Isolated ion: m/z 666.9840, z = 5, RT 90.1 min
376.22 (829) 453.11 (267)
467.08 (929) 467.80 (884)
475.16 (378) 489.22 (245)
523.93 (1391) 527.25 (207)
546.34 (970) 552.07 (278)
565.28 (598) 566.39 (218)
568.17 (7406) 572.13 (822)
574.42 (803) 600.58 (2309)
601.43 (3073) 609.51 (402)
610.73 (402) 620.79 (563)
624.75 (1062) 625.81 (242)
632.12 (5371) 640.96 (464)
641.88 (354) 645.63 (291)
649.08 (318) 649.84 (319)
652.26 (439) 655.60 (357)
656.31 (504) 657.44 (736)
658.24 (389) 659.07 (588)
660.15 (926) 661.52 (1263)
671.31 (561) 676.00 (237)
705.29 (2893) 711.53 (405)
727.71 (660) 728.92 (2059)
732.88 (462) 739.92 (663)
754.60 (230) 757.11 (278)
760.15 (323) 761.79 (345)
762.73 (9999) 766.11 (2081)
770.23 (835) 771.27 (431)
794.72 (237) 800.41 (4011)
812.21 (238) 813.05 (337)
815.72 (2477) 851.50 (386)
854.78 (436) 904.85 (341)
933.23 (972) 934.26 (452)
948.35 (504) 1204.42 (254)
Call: [+229.1629]-LALENYITALQAVPPRPHHVFNMLK[+229.1629]
Estimated confidence: high
Other candidates: none close
PTMs: a TMT 6/10/11-plex tag on the N-terminus and a TMT 6/10/11-plex tag on K25
Elemental formula: C149[13C]8H250N38[15N]2O37S
Intensity explained: 62%
Backbone bonds with an ion: 12 of 24
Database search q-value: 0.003
Protein's organism: Mus musculus
Measured neutral mass: 3329.884 Da
Order taken from the database: L1-L3, L10-Q11, P14-M23
Ion assignments: [(376.22, "y1+"), (467.08, "b6++"), (489.22, "y2+"), (523.93, "b7++"), (527.25, "b3+"), (568.17, "y12+++"), (574.42, "b8++"), (601.43, "y13+++"), (624.75, "y14+++"), (656.31, "b4+"), (705.29, "y16+++"), (728.92, "y17+++"), (762.73, "y18+++"), (766.11, "b12++"), (770.23, "b5+"), (771.27, "b5+ iso1"), (800.41, "y19+++"), (815.72, "b13++"), (851.50, "y12++"), (933.23, "b6+"), (934.26, "b6+ iso1")]

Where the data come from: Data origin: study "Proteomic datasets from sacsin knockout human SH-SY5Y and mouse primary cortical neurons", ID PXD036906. Organism(s): Mus musculus. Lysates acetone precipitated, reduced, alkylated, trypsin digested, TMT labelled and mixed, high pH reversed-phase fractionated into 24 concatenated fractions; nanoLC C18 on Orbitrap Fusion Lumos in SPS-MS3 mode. Digested with trypsin. Peptides were fragmented with CID. Fragment masses are of low resolution, good to about 0.5 m/z.